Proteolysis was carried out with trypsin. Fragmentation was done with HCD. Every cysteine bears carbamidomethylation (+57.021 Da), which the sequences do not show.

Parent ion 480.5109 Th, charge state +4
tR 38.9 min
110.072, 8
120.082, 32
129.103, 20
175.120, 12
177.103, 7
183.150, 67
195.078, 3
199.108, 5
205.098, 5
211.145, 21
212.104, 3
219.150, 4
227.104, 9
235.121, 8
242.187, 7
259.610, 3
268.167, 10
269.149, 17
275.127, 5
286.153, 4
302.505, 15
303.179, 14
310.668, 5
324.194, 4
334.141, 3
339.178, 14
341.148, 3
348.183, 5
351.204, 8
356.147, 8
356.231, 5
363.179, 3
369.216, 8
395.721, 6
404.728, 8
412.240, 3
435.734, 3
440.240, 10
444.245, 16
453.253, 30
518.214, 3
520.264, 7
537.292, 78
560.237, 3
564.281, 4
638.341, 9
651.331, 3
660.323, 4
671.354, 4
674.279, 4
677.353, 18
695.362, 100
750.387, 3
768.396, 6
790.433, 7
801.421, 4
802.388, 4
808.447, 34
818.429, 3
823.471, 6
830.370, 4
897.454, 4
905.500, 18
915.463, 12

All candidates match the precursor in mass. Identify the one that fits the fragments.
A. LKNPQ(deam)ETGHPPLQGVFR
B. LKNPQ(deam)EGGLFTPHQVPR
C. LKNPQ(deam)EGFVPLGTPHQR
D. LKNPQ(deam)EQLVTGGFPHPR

C
Per candidate, the matched b and y ions number 3 for A, 4 for B, 17 for C and 3 for D.

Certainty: 0.90
Close rivals: LKN(deam)PQEGFVPLGTPHQR, probability 0.10
Ions assigned (best match): 695.362 [y6]; 537.292 [y4]; 183.150 [int PL-CO]; 808.447 [y7]; 120.082 [F immonium]; 453.253 [y8++]; 211.145 [int PL]; 677.353 [y6-H2O]; 905.500 [y8]; 269.149 [y4++]; 444.245 [y8-H2O++]; 302.505 [y8+++]; 339.178 [y6-H2O++]; 303.179 [y2]; 175.120 [y1]; 915.463 [b8]; 268.167 [int PLG]; 440.240 [y3]; 638.341 [y5]; 227.104 [int PQ(deam)]; 404.728 [y7++]; 369.216 [int PLGT]; 110.072 [H immonium]; 356.147 [int PQ(deam)E]; 235.121 [int PH]; 520.264 [y4-NH3]; 790.433 [y7-H2O]; 242.187 [b2]; 177.103 [int GF-CO]; 395.721 [y7-H2O++]; 768.396 [b7]; 205.098 [int GF]; 356.231 [b3]; 310.668 [y5-H2O++]; 199.108 [int TP]; 348.183 [y6++]; 897.454 [b8-H2O]; 286.153 [y2-NH3]; 363.179 [int PHQ]; 560.237 [int PQ(deam)EGF]; 750.387 [b7-H2O]; 334.141 [int EGF]; 212.104 [int NP]; 341.148 [int NPQ(deam)]